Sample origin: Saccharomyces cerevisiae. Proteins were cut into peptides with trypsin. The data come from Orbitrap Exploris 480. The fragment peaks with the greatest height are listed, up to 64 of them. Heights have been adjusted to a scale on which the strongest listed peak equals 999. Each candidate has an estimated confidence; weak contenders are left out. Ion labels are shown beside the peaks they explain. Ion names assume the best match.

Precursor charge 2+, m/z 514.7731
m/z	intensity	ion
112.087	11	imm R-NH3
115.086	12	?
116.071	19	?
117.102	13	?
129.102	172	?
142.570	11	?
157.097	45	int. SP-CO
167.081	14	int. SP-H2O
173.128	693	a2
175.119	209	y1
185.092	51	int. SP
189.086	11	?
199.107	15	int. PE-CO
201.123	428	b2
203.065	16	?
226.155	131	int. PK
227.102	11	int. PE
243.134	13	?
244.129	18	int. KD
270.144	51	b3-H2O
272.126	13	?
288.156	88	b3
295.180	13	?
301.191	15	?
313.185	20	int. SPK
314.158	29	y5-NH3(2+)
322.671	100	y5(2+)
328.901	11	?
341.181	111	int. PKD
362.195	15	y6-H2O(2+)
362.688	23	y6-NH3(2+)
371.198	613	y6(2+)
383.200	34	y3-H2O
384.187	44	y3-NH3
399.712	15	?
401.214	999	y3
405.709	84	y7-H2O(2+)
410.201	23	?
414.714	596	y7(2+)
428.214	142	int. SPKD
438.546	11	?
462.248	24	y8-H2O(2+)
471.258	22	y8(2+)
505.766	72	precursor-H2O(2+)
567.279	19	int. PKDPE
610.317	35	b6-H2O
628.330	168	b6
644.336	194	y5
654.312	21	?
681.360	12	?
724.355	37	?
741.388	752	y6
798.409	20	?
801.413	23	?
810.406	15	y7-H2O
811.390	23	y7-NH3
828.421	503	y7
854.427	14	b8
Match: SLSPKDPER
Confidence in the match: almost certain
PTMs: none
Elemental formula: C43H73N13O16
Calculated monoisotopic mass: 1027.5298 Da
Precursor error: +1.8 ppm
Cleavages seen: 6 of 8
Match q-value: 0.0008
Order not shown by the fragments: K5-D6, P7-E8